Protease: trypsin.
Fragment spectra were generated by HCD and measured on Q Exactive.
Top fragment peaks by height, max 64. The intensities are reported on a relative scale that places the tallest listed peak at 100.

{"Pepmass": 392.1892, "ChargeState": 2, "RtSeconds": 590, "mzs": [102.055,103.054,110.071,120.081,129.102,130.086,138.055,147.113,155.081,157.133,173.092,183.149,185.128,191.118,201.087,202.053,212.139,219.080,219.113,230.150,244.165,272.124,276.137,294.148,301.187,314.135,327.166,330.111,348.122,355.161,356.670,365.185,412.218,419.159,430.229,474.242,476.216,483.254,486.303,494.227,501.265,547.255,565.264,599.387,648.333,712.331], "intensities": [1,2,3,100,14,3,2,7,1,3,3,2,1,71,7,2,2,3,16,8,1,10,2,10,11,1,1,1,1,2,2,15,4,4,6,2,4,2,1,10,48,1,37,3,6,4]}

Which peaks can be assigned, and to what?
| m/z | ion |
|---|---|
| 147.113 | y1 |
| 294.148 | y2 |
| 365.185 | y3 |
| 494.227 | y4 |
| 565.264 | y5 |
| 712.331 | y6 |
| 356.670 | y6²⁺ |
| 219.113 | b2 |
| 129.102 | y1-H2O |
| 130.086 | y1-NH3 |
| 230.150 | y2-CH4SO |
| 276.137 | y2-H2O |
| 301.187 | y3-CH4SO |
| 430.229 | y4-CH4SO |
| 476.216 | y4-H2O |
| 501.265 | y5-CH4SO |
| 547.255 | y5-H2O |
| 648.333 | y6-CH4SO |
| 191.118 | a2 |
| 173.092 | int. AE-CO |
| 201.087 | int. AE |
| 219.080 | int. AM(ox) |
| 272.124 | int. AEA |
| 330.111 | int. EAM(ox)-H2O |
| 348.122 | int. EAM(ox) |
| 419.159 | int. AEAM(ox) |
| 102.055 | E immonium |
| 120.081 | F immonium |

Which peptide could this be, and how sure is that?
AFAEAM(ox)K - 0.99

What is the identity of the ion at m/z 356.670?
m/z 356.670 represents y6²⁺, namely the last 6 residues (FAEAMK), charge 2+.